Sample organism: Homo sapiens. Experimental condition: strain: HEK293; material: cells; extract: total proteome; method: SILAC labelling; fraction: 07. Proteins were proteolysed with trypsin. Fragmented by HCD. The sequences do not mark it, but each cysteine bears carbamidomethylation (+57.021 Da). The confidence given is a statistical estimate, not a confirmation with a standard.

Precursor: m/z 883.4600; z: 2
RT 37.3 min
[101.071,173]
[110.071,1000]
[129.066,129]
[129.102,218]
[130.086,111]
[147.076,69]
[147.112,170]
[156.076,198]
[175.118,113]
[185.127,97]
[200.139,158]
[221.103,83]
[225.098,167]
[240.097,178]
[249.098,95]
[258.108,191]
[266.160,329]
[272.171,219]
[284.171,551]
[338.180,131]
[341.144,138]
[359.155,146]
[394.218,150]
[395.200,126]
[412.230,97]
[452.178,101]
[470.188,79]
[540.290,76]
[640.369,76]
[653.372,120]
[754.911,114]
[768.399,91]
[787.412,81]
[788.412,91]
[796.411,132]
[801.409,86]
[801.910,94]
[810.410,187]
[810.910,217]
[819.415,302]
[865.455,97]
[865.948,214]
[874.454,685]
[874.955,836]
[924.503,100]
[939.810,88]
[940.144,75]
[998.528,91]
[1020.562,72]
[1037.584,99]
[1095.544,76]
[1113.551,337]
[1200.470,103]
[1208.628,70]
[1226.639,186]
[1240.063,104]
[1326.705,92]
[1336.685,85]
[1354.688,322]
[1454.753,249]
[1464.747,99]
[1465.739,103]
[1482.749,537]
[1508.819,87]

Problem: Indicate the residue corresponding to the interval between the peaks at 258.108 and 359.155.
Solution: Spacing 101.047 -> threonine (T), residue mass 101.048.

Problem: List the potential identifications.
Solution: {"EQTEQILRDIQQHK": 0.99}

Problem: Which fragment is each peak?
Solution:
- 101.071: immonium Q
- 110.071: immonium H
- 129.102: y1-H2O
- 130.086: y1-NH3
- 147.112: y1
- 240.097: b2-H2O
- 258.108: b2
- 266.160: y2-H2O
- 284.171: y2
- 341.144: b3-H2O
- 359.155: b3
- 394.218: y3-H2O
- 395.200: y3-NH3
- 412.230: y3
- 470.188: b4-H2O
- 540.290: y4
- 653.372: y5
- 754.911: y12^2
- 768.399: y6
- 801.409: b13-H2O^2
- 801.910: b13-H2O^2 M+1
- 810.410: b13^2
- 810.910: b13^2 M+1
- 874.454: prec-H2O^2
- 874.955: prec-NH3^2
- 924.503: y7
- 998.528: b8
- 1020.562: y8-NH3
- 1037.584: y8
- 1095.544: b9-H2O
- 1113.551: b9
- 1208.628: b10-H2O
- 1226.639: b10
- 1326.705: a11
- 1336.685: b11-H2O
- 1354.688: b11
- 1454.753: a12
- 1464.747: b12-H2O
- 1465.739: b12-NH3
- 1482.749: b12
- 1508.819: y12

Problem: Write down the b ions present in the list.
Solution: b2, b3, b8, b9, b10, b11, b12 and b13.

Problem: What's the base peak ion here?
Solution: It is immonium H at m/z 110.071: the immonium ion of histidine.

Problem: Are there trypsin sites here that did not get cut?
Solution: n = 1; after R8.

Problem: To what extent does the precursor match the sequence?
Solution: Calculation gives m/z 883.4632, hence an error of -3.6 ppm.